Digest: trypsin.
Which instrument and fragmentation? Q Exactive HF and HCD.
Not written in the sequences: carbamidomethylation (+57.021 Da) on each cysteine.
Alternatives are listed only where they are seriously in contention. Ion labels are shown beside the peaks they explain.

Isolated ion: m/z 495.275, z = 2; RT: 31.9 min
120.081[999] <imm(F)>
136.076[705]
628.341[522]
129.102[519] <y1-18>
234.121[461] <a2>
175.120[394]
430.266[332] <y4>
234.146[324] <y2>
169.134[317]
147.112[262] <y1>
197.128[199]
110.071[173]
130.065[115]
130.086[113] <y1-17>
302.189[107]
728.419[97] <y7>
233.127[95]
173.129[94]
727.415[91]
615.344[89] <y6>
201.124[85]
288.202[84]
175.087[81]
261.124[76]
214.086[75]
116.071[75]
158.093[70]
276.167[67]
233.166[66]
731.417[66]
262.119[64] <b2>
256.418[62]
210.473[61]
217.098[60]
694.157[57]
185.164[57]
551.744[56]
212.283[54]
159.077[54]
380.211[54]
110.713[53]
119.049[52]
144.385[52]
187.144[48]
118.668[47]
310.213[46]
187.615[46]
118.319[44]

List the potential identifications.
NFINAPVSK (almost certain, 98%)